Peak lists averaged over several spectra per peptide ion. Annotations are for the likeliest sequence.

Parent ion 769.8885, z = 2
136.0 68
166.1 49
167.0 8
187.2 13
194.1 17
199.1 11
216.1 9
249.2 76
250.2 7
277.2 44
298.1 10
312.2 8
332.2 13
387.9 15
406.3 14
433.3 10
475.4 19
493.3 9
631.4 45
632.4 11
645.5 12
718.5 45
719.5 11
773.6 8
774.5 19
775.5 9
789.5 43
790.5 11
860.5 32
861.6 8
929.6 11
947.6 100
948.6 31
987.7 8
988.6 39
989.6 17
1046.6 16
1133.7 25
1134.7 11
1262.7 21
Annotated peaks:
y4 433.3
y6 631.4
y7 718.5
y8 789.5
y9 860.5
y10 947.6
y11 1046.6
y12 1133.7
y13 1262.7
b2 277.2
b3 406.3
b4 493.3
y10-H2O 929.6
b4-H2O 475.4
a2 249.2
y6 iso1 632.4
y7 iso1 719.5
y8 iso1 790.5
y9 iso1 861.6
y10 iso1 948.6
y12 iso1 1134.7
Putative peptide: YLESVSAASPTNTAK
Assignment confidence: very strong
Modified residues: none; Formula: C66H107N17O25; Intensity explained: 64%; Taxon: Zea mays; Residues whose order the peaks leave open: Y1-L2, P10-T11, N12-K15

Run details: Taxon: Zea mays. The fragments were produced by HCD. Fragments were measured at unit resolution, so match them within 0.5 m/z.